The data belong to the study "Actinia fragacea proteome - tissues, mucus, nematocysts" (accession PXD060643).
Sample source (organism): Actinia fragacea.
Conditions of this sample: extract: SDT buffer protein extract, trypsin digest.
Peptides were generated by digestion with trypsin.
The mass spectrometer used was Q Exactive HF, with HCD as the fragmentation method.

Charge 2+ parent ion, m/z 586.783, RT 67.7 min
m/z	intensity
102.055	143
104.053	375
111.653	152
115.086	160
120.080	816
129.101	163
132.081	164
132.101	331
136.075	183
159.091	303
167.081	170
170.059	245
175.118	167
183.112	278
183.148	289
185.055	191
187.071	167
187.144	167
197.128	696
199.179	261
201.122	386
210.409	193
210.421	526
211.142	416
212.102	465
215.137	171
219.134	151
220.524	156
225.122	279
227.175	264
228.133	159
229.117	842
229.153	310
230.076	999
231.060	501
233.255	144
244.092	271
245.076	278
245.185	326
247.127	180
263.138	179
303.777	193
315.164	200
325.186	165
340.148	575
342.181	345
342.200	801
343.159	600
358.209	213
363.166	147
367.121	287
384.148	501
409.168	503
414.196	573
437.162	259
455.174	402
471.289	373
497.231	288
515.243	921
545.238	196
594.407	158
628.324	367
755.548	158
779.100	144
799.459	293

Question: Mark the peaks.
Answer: M immonium (104.053) | y1 (132.101) | y2-H2O (229.117) | b2 (230.076) | y2 (247.127) | a3 (315.164) | int LPN (325.186) | int MLP (342.181) | b3 (343.159) | int PNGD (384.148) | b4 (414.196) | y5-H2O (497.231) | y5 (515.243) | b5 (545.238) | y6 (628.324)

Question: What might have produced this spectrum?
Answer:
1. DNIAMLPNGDL [very strong, 99%]

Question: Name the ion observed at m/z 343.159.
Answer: m/z 343.159 is labelled b3, which refers to the first 3 residues (DNI), charge 1+.

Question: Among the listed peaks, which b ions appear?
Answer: b2, b3, b4 and b5.

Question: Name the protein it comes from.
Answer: Fibronectin type III domain-containing protein-like (LOC116286544, A0A6P8GZP3, Actinia tenebrosa), residues 180 to 190.

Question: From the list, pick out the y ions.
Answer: y1, y2, y5 and y6.